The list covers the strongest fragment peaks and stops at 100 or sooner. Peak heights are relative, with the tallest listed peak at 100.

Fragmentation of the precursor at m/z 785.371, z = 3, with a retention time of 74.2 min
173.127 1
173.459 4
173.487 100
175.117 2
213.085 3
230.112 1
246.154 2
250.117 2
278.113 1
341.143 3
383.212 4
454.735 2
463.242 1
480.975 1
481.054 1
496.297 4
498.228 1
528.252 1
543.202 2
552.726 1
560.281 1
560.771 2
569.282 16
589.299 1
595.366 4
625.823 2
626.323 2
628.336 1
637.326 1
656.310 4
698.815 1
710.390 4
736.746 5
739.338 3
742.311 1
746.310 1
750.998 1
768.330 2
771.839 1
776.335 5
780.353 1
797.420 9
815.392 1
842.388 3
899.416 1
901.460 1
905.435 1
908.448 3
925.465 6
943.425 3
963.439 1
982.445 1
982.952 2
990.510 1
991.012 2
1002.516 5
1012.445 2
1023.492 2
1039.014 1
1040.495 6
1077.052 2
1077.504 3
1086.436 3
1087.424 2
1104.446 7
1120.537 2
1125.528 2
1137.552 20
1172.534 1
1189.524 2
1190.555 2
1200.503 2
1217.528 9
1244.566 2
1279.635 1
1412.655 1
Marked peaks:
1137.552	y10
569.282	y10++
1217.528	b9
797.420	y7
1104.446	b8
1040.495	y9
710.390	y6
656.310	b5
383.212	y3
595.366	y5
496.297	y4
842.388	b6
341.143	int(PDQ)
213.085	int(PD)
1086.436	b8-H2O
943.425	b7
908.448	y8-NH3
454.735	y8-NH3++
982.952	y16++ isotope
560.771	y10-NH3++
1087.424	b8-NH3
626.323	y11++ isotope
625.823	y11++
543.202	int(PDQSD)
246.154	y2
1200.503	b9-NH3
250.117	a2
175.117	y1
982.445	y16++
528.252	b4
560.281	y10-H2O++
463.242	y8++
552.726	b8++
278.113	b2
Candidates:
1. NYLHQWTC[Carboxymethyl]LPDQSDVIHAR	0.99
PTMs: carboxymethylation on C8 | Theoretical neutral mass: 2353.0910 Da | Backbone bonds with an ion: 17 of 18 | Observed mass: 2353.091 Da | Order not fixed by the main ion series: N1-Y2

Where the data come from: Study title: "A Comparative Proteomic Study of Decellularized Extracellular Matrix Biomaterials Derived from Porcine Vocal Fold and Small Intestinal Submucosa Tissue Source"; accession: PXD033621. The origin of the sample is Sus scrofa. Conditions of this sample: material: vocal fold; treatment: native (not decellularized). Proteins were cut into peptides with trypsin. MS used: Orbitrap Fusion.